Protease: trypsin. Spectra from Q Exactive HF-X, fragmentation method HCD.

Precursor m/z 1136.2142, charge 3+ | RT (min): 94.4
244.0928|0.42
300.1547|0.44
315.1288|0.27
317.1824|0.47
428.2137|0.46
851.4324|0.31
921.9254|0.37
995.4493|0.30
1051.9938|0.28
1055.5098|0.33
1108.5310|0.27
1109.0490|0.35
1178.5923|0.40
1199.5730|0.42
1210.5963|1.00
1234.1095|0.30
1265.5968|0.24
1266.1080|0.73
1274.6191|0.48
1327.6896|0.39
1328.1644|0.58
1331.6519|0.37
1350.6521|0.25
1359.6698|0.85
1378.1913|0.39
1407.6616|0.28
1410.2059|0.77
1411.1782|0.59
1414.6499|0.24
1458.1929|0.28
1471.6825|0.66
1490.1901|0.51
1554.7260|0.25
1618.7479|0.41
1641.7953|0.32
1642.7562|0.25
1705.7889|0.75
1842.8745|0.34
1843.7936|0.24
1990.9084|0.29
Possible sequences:
1. LADQC(+57.02)TGLQGFLIFHSFGGGTGSGFSSLLM(+15.99)ER | high, 99%
Molecular formula: C150H228N40O47S2
Explained intensity: 72%
Cleavages seen: 17 of 31
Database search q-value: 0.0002
Stretches of unproven order: L1-D3, G7-L8, G10-F11, G19-T21, G22-S23, G24-F25, S26-R32
Interpreted peaks:
internal DQ 244.0928
b3 300.1547
internal ADQ 315.1288
b4 428.2137
y7 851.4324
y18++ 921.9254
y19++ 995.4493
y20++ 1051.9938
y9 1055.5098
y21++ 1108.5310
y23-CH4SO++ 1178.5923
y11 1199.5730
y23++ 1210.5963
y24-H2O++ 1265.5968
y24-NH3++ 1266.1080
y24++ 1274.6191
y26-H2O++ 1350.6521
y26++ 1359.6698
y27-CH4SO++ 1378.1913
y27++ 1410.2059
y14 1414.6499
y15 1471.6825
y28++ 1490.1901
y16 1618.7479
y17-CH4SO 1641.7953
y17 1705.7889
y18 1842.8745